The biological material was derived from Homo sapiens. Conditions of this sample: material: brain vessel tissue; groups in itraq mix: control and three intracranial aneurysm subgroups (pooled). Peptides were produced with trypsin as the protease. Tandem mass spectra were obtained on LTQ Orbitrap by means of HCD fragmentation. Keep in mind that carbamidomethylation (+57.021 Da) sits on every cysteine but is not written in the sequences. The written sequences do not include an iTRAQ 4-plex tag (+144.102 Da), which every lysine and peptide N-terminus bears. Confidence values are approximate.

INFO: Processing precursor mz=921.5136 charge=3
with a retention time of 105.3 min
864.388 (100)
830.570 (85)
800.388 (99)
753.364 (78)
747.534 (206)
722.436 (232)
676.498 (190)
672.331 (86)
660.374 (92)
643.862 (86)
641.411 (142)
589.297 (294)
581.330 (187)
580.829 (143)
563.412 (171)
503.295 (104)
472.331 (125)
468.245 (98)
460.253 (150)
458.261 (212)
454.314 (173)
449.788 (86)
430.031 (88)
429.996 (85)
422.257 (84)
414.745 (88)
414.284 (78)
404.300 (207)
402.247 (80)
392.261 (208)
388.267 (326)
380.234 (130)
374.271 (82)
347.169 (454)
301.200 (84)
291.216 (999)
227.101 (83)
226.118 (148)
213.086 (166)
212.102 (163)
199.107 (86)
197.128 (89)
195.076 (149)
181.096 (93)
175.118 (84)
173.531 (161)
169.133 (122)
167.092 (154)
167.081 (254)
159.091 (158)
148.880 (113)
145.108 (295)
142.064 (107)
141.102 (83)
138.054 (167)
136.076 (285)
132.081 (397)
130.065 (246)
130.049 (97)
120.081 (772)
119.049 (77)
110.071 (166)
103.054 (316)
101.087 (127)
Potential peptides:
1. KVNESSLNWPQLENIGNFIK: probable
Mods: only the fixed ones
Monoisotopic mass: 2761.5128 Da
Intensity explained: 32%
Bonds covered: 6 of 19
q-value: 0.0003
Protein's organism: Homo sapiens
Observed mass: 2761.519 Da
Residues the ladder does not order: K1-E4, S5-N8, W9-P10, Q11-I15, G16-F18
Fragment ions: 291.216 [y(1)] | 120.081 [immonium F] | 145.108 [tag ion] | 722.436 [y(5)] | 458.261 [b(6)-H2O++] | 404.300 [y(2)] | 581.330 [b(8)++ 13C] | 159.091 [immonium W] | 580.829 [b(8)++] | 380.234 [b(4)++] | 468.245 [internal-PQLE] | 660.374 [y(10)++] | 414.745 [b(5)-H2O++]